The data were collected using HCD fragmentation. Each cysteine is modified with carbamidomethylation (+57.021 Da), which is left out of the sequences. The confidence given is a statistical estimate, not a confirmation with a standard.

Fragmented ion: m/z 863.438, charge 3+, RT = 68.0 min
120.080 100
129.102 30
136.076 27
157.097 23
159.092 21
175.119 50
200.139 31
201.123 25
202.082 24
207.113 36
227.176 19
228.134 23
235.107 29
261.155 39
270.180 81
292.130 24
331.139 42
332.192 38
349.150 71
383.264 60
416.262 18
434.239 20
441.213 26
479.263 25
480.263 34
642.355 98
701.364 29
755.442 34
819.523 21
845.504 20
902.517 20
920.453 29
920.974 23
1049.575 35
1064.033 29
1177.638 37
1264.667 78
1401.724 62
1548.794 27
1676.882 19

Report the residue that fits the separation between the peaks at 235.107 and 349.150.
With a residue mass of 114.043, asparagine (N) matches the gap of 114.043.

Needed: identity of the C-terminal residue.
R, that is, arginine.

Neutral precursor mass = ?
The neutral mass is 2587.292 Da, from (m/z − 1.00728) × 3.

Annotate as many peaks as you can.
175.119 y1 +R, 416.262 y3 +LQ, 642.355 y5 +PE, 755.442 y6 +L, 1049.575 y8 +FF, 1177.638 y9 +Q, 1264.667 y10 +S, 1401.724 y11 +H, 701.364 y11^2+, 1548.794 y12 +F, 920.453 y14^2+ +YQ, 1064.033 y17^2+ +SSI, 235.107 b2 +FS, 349.150 b3 +N, 331.139 b3-H2O, 207.113 a2, 200.139 int(NI-CO), 201.123 int(IS), 202.082 int(SN), 228.134 int(NI), 292.130 int(YQ), 120.080 F immonium, 136.076 Y immonium

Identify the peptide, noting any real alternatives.
1. FSNISSIYQFHSQFFLPELQR	secure, 99%

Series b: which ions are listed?
b2 and b3.

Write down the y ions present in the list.
y1, y3, y5, y6, y8, y9, y10, y11, y12, y14 and y17.

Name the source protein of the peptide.
FYVE, RhoGEF and PH domain-containing protein 2 (FGD2, Q7Z6J4), residues 151 to 171.

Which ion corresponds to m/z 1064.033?
Ion: y17^2+. m/z: 1064.033. Corresponds to the last 17 residues (SSIYQFHSQFFLPELQR), charge 2+.